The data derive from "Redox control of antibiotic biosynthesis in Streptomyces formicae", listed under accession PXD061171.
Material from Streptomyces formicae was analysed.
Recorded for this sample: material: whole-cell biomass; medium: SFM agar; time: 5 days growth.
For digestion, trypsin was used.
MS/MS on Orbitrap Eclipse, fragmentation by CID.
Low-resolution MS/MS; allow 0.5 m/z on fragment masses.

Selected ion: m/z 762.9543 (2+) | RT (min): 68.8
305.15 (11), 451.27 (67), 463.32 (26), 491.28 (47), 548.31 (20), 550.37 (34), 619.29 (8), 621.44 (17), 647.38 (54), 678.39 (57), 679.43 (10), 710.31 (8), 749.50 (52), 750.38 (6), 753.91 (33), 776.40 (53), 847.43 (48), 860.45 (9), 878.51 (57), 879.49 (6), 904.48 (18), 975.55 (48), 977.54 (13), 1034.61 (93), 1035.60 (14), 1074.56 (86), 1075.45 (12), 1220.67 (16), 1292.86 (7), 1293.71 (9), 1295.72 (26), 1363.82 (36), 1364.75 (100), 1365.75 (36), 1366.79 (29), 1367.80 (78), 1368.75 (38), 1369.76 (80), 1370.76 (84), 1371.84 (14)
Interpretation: (tmtpro)-WGVEAGAVK(tmtpro)
Certainty: secure
Runners-up: n/a
Intensity explained: 61% | Cleavages seen: 8 of 8 | Organism: Streptomyces formicae | Precursor neutral mass: 1523.894 Da | Residues whose order the peaks leave open: none
Assignments: 451.27 y(1) | 463.32 a(1) | 491.28 b(1) | 548.31 b(2) | 550.37 y(2) | 619.29 a(3) | 621.44 y(3) | 647.38 b(3) | 678.39 y(4) | 679.43 y(4) isotope | 749.50 y(5) | 750.38 y(5) isotope | 753.91 precursor-18(2+) | 776.40 b(4) | 847.43 b(5) | 860.45 y(6)-18 | 878.51 y(6) | 879.49 y(6) isotope | 904.48 b(6) | 975.55 b(7) | 977.54 y(7) | 1034.61 y(8) | 1035.60 y(8) isotope | 1074.56 b(8) | 1075.45 b(8) isotope